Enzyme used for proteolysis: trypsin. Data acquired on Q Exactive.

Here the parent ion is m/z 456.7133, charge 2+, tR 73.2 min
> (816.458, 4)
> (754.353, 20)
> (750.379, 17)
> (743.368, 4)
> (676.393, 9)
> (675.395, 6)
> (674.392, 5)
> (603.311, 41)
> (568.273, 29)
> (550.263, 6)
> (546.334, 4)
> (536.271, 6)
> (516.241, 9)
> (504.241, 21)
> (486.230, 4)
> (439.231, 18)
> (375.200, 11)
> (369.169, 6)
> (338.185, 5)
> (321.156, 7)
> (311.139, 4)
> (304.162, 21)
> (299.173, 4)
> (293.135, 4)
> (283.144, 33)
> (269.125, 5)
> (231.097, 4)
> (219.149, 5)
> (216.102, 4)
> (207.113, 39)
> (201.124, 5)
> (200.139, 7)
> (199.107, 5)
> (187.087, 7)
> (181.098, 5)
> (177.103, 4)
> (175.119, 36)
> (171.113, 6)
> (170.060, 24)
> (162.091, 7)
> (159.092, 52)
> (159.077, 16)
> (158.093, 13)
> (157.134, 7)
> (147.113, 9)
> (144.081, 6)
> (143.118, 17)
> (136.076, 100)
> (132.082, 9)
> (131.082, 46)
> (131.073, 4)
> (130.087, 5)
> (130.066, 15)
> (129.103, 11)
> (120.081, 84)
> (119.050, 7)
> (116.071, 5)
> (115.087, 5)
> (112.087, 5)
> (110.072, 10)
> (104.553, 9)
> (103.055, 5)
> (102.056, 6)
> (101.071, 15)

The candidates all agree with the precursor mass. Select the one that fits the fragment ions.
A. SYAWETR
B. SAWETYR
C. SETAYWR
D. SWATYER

Selected: B, SAWETYR. Number of matched b and y ions: 1 for A, 6 for B, 1 for C and 3 for D.

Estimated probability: 0.99
Annotated peaks:
y1 175.119
y2 338.185
y3 439.231
y4 568.273
y5 754.353
b2 159.077
y1-NH3 158.093
y2-NH3 321.156
y4-H2O 550.263
y5-NH3^2 369.169
a2 131.082
imm(E) 102.056
imm(R-NH3) 112.087
imm(Y) 136.076
imm(W) 159.092
Probably mixed in: YFVEAER/2 at m/z 457.22, with y2 304.162, b2 311.139, y3 375.200, y4 504.241, y5 603.311, y6 750.379